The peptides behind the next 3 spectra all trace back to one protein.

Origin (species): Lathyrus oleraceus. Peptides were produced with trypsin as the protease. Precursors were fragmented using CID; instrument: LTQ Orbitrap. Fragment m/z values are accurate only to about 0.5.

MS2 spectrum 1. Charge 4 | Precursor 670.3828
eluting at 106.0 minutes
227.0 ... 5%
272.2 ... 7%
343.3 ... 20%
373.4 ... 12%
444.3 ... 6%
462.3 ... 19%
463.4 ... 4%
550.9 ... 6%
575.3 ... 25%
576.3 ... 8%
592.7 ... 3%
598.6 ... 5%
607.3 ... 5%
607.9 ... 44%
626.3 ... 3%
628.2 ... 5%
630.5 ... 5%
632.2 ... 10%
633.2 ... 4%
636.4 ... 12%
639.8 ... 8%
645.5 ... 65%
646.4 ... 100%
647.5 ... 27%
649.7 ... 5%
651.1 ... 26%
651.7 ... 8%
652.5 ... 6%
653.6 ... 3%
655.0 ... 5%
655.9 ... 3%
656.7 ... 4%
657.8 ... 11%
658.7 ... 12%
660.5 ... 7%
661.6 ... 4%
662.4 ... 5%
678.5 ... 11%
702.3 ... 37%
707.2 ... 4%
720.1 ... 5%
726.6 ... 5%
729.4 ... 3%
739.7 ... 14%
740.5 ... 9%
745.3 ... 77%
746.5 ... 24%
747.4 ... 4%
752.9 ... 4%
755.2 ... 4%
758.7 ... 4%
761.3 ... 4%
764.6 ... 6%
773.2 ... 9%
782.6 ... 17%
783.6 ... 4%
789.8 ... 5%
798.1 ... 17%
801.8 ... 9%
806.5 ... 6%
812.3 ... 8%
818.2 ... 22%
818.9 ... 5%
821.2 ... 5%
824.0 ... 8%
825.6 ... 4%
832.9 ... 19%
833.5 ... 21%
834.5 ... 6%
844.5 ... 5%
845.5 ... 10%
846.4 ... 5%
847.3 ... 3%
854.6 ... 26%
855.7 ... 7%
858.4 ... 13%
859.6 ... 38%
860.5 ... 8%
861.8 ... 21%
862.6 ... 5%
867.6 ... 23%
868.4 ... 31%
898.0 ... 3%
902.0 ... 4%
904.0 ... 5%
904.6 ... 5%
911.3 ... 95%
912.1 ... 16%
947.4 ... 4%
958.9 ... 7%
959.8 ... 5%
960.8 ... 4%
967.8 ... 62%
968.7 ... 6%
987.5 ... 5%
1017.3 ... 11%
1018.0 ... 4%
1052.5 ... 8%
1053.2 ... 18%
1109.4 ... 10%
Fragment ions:
* 646.4 = y5
* 911.3 = b15++
* 745.3 = y6
* 645.5 = b16+++
* 967.8 = b16++
* 607.9 = b15+++
* 702.3 = b18+++
* 647.5 = y5 iso1
* 651.1 = y16+++
* 854.6 = y14-H2O++
* 575.3 = y4
* 746.5 = y6 iso1
* 818.2 = y20+++
* 462.3 = y3
* 858.4 = y7
* 373.4 = y6++
* 1017.3 = b17++
* 678.5 = b17+++
* 1109.4 = b19++
* 576.3 = y4 iso1
* 806.5 = y13++
* 987.5 = y8
* 463.4 = y3 iso1
* 825.6 = b7
Putative IDs:
  ILYIKPPKNIYSFNELVALWEK (near certain, 99%)

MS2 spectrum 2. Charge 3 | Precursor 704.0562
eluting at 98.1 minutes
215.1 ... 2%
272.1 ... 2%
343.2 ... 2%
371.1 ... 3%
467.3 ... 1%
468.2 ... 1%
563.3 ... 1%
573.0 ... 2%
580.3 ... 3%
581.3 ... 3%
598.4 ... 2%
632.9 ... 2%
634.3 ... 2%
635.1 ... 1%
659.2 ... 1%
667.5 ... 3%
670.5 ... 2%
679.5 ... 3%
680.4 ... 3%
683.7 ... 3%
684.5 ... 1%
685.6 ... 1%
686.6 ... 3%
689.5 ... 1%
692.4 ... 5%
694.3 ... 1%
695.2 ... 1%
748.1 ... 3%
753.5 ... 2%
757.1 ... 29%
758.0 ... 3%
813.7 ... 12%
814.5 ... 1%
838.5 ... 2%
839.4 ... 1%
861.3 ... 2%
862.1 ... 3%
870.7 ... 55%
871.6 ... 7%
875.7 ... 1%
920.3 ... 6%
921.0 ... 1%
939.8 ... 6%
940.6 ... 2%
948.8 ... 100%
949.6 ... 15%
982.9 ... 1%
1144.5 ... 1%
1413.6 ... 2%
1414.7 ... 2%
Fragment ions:
* 948.8 = y17++
* 870.7 = y15++
* 757.1 = y13++
* 813.7 = y14++
* 920.3 = y16++
* 581.3 = b6-NH3
* 580.3 = b6-H2O
* 680.4 = b7-NH3
* 371.1 = b4
* 753.5 = y6
* 1413.6 = y12
* 215.1 = b2
* 343.2 = a4
* 861.3 = y15-H2O++
* 1414.7 = y12 iso1
* 1144.5 = y9
Putative IDs:
  TLGVNLVPGDLYDHEKLVK (near certain, 99%)

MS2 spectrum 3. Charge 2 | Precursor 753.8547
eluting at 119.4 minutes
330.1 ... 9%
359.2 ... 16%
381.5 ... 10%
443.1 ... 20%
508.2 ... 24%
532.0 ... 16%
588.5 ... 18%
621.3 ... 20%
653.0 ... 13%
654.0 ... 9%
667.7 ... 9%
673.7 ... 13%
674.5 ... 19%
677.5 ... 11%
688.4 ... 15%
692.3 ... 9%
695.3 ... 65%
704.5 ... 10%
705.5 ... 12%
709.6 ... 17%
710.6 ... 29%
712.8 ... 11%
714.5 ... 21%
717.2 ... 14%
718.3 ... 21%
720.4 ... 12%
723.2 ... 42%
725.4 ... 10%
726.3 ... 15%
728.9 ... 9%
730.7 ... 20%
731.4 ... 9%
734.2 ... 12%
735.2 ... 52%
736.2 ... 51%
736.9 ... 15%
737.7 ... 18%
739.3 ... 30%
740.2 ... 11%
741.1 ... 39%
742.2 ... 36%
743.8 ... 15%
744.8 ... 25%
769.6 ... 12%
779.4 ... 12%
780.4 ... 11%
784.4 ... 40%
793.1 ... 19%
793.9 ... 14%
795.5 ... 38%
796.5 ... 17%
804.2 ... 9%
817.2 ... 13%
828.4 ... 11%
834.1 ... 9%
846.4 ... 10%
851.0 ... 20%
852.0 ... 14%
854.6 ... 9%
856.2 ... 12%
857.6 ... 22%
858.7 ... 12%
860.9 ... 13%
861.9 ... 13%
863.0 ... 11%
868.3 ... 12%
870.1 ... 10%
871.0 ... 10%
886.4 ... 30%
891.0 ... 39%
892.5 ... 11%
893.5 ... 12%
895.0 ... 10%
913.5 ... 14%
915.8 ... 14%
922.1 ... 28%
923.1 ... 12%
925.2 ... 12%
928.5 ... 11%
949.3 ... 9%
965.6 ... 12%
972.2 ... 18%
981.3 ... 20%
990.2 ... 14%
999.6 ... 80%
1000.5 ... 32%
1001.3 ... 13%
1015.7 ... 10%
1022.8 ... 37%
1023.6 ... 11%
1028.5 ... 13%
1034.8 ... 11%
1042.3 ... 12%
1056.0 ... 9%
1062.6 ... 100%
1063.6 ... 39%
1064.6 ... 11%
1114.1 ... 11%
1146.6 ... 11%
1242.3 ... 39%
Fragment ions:
* 999.6 = b8
* 723.2 = b6
* 784.4 = y6
* 1242.3 = y10 or b10
* 1000.5 = b8 iso1
* 886.4 = b7
* 744.8 = precursor-H2O++
* 508.2 = y4
* 621.3 = y5
* 981.3 = b8-H2O
* 913.5 = y7
* 868.3 = b7-H2O
* 1042.3 = y8
Putative IDs:
  YTTVEEYLDQFV (near certain, 99%)

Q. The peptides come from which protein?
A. Phenylcoumaran benzylic ether reductase Betv6 (KIW84_050533, A0A9D5ACK1, Pisum sativum).

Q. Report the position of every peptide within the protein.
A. TLGVNLVPGDLYDHEKLVK (54-72), ILYIKPPKNIYSFNELVALWEK (213-234), YTTVEEYLDQFV (299-310).

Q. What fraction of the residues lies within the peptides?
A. Together they cover 53 out of 310 residues (17%).